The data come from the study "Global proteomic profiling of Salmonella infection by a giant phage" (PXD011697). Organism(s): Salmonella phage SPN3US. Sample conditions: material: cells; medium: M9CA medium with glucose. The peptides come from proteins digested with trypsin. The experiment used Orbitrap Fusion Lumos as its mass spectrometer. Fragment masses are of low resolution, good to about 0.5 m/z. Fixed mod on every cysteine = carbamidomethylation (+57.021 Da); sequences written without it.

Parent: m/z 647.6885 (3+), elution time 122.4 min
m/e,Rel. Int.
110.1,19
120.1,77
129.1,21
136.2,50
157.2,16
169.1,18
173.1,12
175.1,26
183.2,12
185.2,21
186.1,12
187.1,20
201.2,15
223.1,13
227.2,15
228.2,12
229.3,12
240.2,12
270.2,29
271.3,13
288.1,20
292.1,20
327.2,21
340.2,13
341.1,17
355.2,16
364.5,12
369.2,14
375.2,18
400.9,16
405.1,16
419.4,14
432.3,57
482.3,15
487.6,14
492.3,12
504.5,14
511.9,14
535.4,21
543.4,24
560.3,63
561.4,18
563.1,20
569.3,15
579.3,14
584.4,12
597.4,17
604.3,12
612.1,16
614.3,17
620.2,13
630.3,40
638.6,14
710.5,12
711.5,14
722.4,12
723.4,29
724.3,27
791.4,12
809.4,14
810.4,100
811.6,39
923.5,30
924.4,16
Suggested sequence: SSLLNVLSGFLSYQGSLR (firm)
Cleavages seen: 7 of 17 | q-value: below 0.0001 | Precursor neutral mass: 1940.044 Da
Fragment annotation:
ion	m/z
y7	810.4
immonium F	120.1
y5	560.3
y4	432.3
immonium Y	136.2
y7 13C	811.6
y8	923.5
y2-H2O or b3-H2O	270.2
y6	723.4
y1 or b2	175.1
b3 or y2	288.1
y5 13C	561.4
y3	375.2
b6-NH3	597.4
b6	614.3
y1-H2O or b2-H2O	157.2
y8 13C	924.4